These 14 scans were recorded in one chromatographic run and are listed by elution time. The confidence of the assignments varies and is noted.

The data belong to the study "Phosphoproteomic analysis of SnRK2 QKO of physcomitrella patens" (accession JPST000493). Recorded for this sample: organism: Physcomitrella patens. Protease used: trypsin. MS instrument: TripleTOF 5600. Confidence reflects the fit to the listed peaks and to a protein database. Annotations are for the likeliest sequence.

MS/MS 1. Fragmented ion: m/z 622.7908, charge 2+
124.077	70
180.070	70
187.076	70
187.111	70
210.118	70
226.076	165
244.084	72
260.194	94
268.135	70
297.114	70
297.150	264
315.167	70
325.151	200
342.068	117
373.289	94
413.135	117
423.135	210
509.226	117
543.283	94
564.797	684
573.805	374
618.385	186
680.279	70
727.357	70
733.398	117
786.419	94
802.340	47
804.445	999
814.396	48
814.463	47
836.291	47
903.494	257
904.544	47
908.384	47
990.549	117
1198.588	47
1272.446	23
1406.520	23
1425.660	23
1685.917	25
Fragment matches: {"y2": 260.194, "y6": 618.385, "y7": 733.398, "y8": 804.445, "y10": 990.549, "b3": 342.068, "b4-H2O": 423.135, "parent-H3PO4^2": 573.805}
Best hit: S(+79.97)SSVADGSTLLK
Confidence in the match: possible
Alternative assignments: SS(+79.97)SVADGSTLLK (possible)
The peaks do not settle the modification site.

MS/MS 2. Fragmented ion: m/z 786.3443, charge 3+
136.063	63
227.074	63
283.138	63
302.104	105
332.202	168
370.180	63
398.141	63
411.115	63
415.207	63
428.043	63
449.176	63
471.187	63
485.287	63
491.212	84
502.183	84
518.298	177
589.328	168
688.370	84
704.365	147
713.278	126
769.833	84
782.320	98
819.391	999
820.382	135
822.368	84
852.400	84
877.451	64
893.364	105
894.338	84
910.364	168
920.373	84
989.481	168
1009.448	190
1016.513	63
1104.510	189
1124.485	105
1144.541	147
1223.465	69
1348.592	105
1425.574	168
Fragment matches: {"y5": 518.298, "y6": 589.328, "y7": 704.365, "y8": 819.391, "y10": 989.481, "y11": 1104.510, "y13": 1348.592, "b7": 782.320, "b8": 910.364, "b9": 1009.448, "b10": 1124.485, "b13": 1425.574, "b3-H2O": 283.138, "b8-NH3": 893.364}
Best hit: VSNNGYM(+15.99)QVDEDGIDDASVNAK
Confidence in the match: confident
Intensity explained: 57%

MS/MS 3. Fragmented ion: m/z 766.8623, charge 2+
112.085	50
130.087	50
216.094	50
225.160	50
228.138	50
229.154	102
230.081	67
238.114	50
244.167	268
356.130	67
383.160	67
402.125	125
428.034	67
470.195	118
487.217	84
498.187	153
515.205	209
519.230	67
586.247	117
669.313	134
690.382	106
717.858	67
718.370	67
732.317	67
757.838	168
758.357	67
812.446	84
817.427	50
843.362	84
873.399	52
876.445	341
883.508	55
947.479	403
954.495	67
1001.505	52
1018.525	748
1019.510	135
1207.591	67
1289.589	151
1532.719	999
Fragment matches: {"y2": 244.167, "y6": 690.382, "y8": 876.445, "y9": 947.479, "y10": 1018.525, "b4": 402.125, "b5": 515.205, "b6": 586.247, "b9": 843.362, "b13": 1289.589, "y1-NH3": 130.087, "y8-CH4SO": 812.446, "y10-NH3": 1001.505, "b5-NH3": 498.187, "a5": 487.217, "parent-NH3^2": 758.357, "parent": 1532.719}
Best hit: DGDNIAAGESIM(+15.99)VPK
Confidence in the match: probable
Intensity explained: 70%

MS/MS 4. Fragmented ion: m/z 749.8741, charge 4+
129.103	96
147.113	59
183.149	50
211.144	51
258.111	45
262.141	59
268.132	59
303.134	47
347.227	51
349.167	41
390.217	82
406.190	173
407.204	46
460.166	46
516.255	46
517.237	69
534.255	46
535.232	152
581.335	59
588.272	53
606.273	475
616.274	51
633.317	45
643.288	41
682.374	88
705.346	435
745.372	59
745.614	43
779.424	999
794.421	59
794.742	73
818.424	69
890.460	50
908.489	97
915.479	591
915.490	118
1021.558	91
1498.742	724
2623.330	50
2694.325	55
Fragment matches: {"y3": 406.190, "b6": 779.424, "b6^2": 390.217, "parent-H2O^4": 745.372, "parent-NH3^4": 745.614, "parent^2": 1498.742}
Best hit: (-17.03)-QQRRNLY(+79.97)FFFVFVFYVFILC(+57.02)AR
Confidence in the match: unlikely
Alternative assignments: (-17.03)-QQRRNLYFFFVFVFY(+79.97)VFILC(+57.02)AR (unlikely)
The peaks do not settle the modification site.

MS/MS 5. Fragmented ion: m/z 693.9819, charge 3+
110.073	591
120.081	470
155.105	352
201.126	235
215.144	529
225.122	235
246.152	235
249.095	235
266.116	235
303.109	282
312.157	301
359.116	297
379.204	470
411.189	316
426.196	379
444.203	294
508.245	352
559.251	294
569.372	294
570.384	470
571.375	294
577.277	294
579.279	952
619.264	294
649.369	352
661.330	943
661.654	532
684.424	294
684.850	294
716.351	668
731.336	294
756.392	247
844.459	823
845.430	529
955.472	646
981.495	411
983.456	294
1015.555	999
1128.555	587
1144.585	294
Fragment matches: {"y3": 379.204, "y4": 508.245, "y5": 579.279, "y6": 716.351, "y12^2": 731.336, "b4": 359.116, "b6": 619.264, "b9": 983.456, "imm H": 110.073, "imm F": 120.081}
Best hit: GGEDLFVHQTS(+79.97)IHAEGFR
Confidence in the match: likely
Alternative assignments: GGEDLFVHQT(+79.97)SIHAEGFR (unlikely)
The peaks do not settle the modification site.

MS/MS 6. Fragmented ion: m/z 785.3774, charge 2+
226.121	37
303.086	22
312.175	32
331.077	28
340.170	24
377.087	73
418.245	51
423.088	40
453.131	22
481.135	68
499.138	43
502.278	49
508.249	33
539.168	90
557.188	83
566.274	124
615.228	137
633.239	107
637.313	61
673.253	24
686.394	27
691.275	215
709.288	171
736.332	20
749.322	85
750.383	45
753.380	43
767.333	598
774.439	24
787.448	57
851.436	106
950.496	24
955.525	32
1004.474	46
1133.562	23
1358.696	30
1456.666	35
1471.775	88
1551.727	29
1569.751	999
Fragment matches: {"y4": 566.274, "y5": 637.313, "y6": 750.383, "y7": 851.436, "y8": 950.496, "y12": 1456.666, "b9": 1004.474, "y6-CH4SO": 686.394, "y10-H3PO4": 1133.562, "y12-H3PO4": 1358.696}
Best hit: IPQNS(+79.97)VTLAPM(+15.99)FR
Confidence in the match: probable
Intensity explained: 14%

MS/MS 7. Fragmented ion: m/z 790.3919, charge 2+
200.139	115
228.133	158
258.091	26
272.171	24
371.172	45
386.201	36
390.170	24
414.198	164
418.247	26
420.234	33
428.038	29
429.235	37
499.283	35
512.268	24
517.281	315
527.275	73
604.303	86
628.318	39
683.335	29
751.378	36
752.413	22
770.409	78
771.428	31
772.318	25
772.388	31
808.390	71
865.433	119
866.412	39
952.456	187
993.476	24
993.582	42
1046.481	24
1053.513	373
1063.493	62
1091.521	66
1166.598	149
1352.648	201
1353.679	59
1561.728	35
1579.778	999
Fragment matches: {"y3": 420.234, "y4": 517.281, "y5": 604.303, "y6": 751.378, "y7": 808.390, "y8": 865.433, "y9": 952.456, "y10": 1053.513, "y11": 1166.598, "y13": 1352.648, "b2": 228.133, "b4": 414.198, "b5": 527.275, "b6": 628.318, "b8": 772.388, "b11": 1063.493, "b11-NH3": 1046.481, "a2": 200.139, "a4": 386.201, "a5": 499.283, "parent": 1579.778, "PC(+57.02) internal": 258.091, "PC(+57.02)L internal": 371.172}
Best hit: NIGEITSGGFSPC(+57.02)LK
Confidence in the match: confident
Intensity explained: 85%

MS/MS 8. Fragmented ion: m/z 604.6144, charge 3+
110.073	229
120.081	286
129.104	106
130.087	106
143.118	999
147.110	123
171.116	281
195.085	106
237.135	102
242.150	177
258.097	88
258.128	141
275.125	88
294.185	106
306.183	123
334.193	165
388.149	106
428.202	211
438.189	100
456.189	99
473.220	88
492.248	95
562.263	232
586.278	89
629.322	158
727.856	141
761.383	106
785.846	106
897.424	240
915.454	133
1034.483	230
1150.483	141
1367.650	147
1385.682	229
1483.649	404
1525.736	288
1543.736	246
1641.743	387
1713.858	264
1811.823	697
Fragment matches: {"y1": 147.110, "y2": 294.185, "y10": 1150.483, "y13": 1483.649, "y14^2": 785.846, "y15": 1641.743, "b2": 171.116, "b3": 242.150, "y1-H2O": 129.104, "y1-NH3": 130.087, "y9-H3PO4": 915.454, "y13-H3PO4": 1385.682, "y15-H3PO4": 1543.736, "a2": 143.118, "VH internal": 237.135, "HH internal": 275.125, "imm H": 110.073, "imm F": 120.081}
Best hit: GIASPVHHGGGFS(+79.97)SFFK
Confidence in the match: possible
Alternative assignments: GIASPVHHGGGFSS(+79.97)FFK (possible)
The peaks do not settle the modification site.

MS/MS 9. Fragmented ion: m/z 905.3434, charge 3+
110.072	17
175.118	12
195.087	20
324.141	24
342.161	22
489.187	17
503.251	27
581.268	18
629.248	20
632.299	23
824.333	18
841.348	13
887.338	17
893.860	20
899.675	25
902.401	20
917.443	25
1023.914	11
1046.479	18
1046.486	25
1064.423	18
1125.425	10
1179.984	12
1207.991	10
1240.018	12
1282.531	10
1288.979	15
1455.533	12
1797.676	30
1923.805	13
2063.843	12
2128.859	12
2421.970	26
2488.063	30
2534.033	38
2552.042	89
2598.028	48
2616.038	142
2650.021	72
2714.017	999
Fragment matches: {"y1": 175.118, "y5": 503.251, "y6": 632.299, "y8": 917.443, "y9": 1046.486, "y10^2": 581.268, "y25^2": 1288.979, "b2": 195.087, "b3": 342.161, "b4": 489.187, "b12": 1125.425, "y20-H3PO4": 1923.805, "y22-H3PO4^2": 1064.423, "y24-H3PO4": 2421.970, "b3-H2O": 324.141, "b6-CH4SO": 629.248, "b16-H3PO4": 1455.533, "parent-NH3^3": 899.675, "parent": 2714.017, "imm H": 110.072}
Best hit: HGFM(+15.99)GM(+15.99)GGGSSSS(+79.97)SSSDEEREGAAER
Confidence in the match: unlikely
Alternative assignments: HGFM(+15.99)GM(+15.99)GGGSSSSS(+79.97)SSDEEREGAAER (unlikely); HGFM(+15.99)GM(+15.99)GGGSSSSSSS(+79.97)DEEREGAAER (unlikely); HGFM(+15.99)GM(+15.99)GGGSSSSSS(+79.97)SDEEREGAAER (unlikely)
The peaks do not settle the modification site.

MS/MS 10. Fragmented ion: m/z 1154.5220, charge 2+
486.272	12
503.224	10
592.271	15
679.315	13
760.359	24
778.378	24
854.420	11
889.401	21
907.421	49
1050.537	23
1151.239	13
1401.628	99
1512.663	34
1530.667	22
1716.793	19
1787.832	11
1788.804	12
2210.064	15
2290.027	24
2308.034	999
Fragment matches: {"y8": 854.420, "y10": 1050.537, "y13": 1401.628, "y14": 1530.667, "y16": 1716.793, "y17": 1787.832, "b7": 592.271, "b8": 679.315, "b9": 778.378, "b10": 907.421, "y14-H2O": 1512.663, "b6-H2O": 503.224, "b9-H2O": 760.359, "b10-H2O": 889.401, "parent": 2308.034}
Best hit: FGASSAASVEPSS(+79.97)PVSSYADALK
Confidence in the match: likely
Alternative assignments: FGASSAASVEPS(+79.97)SPVSSYADALK (unlikely)
The peaks do not settle the modification site.

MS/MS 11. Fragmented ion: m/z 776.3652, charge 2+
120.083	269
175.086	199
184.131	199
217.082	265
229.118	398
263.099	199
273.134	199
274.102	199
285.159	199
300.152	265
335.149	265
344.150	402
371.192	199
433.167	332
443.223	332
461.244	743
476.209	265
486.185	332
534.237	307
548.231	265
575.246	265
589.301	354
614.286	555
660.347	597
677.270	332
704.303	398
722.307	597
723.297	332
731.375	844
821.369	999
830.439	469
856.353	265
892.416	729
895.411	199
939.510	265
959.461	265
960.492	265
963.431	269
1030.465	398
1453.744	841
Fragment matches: {"y5": 461.244, "y6": 589.301, "y7": 660.347, "y8": 731.375, "y9": 830.439, "y10": 959.461, "b7": 722.307, "b8": 821.369, "b9": 892.416, "b10": 963.431, "y2-NH3": 229.118, "y3-H2O": 285.159, "y5-H2O": 443.223, "b4-H2O": 433.167, "b6-H2O": 575.246, "b7-H2O": 704.303, "TD internal": 217.082, "imm F": 120.083}
Best hit: STDFAAEVAAQTGGQV
Confidence in the match: probable
Intensity explained: 55%

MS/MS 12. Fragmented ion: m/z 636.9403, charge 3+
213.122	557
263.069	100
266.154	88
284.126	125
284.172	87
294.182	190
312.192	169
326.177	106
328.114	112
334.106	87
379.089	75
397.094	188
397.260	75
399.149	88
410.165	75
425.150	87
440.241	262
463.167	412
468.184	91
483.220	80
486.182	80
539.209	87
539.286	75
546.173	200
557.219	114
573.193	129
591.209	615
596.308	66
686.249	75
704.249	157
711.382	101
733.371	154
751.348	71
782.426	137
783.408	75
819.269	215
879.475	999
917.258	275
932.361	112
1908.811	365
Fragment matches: {"y2": 284.172, "y3": 397.260, "y6": 711.382, "y7": 782.426, "y8": 879.475, "y8^2": 440.241, "b8": 917.258, "b5-H3PO4": 486.182, "b6-H3PO4": 557.219, "b7-H3PO4": 704.249, "b9-H3PO4": 932.361, "parent": 1908.811, "PAD internal": 284.126, "AM(+15.99)D internal": 334.106, "PADQAL internal": 596.308}
Best hit: T(+79.97)GSEEAM(+15.99)DIPADQALHK
Confidence in the match: possible
Alternative assignments: TGS(+79.97)EEAM(+15.99)DIPADQALHK (possible)
The peaks do not settle the modification site.

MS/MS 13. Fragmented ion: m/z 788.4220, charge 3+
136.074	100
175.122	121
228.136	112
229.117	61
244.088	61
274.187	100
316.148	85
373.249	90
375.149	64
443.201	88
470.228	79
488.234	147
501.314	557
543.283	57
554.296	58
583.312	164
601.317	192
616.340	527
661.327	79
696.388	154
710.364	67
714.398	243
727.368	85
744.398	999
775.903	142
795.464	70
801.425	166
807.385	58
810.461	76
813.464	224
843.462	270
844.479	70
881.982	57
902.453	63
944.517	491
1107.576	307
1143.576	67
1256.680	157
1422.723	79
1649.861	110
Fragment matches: {"y1": 175.122, "y2": 274.187, "y3": 373.249, "y5": 501.314, "y6": 616.340, "y7": 744.398, "y8": 843.462, "y9": 944.517, "y10": 1107.576, "y10^2": 554.296, "y13": 1422.723, "y14^2": 775.903, "y15": 1649.861, "y16^2": 881.982, "b4": 375.149, "b5": 488.234, "b6": 601.317, "b7": 714.398, "b8": 813.464, "b11": 1143.576, "b12": 1256.680, "y7-NH3": 727.368, "b5-H2O": 470.228, "b6-H2O": 583.312, "b7-H2O": 696.388, "b8-H2O": 795.464, "VQ internal": 228.136, "DL internal": 229.117, "SDL internal": 316.148, "imm Y": 136.074}
Best hit: ATSDLLLVQSDLYTVQDGAVVR
Confidence in the match: confident
Intensity explained: 88%

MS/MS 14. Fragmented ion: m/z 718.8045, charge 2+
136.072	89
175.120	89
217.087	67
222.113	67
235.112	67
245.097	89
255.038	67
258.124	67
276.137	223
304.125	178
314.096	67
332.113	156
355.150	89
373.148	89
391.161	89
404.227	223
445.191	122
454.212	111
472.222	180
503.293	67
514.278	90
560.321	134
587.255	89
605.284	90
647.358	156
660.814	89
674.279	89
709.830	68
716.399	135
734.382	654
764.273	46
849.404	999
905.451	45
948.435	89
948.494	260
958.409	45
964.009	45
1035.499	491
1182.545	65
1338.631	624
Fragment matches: {"y1": 175.120, "y4": 404.227, "y5": 503.293, "y6": 560.321, "y7": 647.358, "y8": 734.382, "y9": 849.404, "y11": 1035.499, "b2": 255.038, "b3-H3PO4": 304.125, "b4-H3PO4": 391.161}
Best hit: S(+79.97)SFSVDSSGVATGR
Confidence in the match: possible
Alternative assignments: SS(+79.97)FSVDSSGVATGR (possible)
The peaks do not settle the modification site.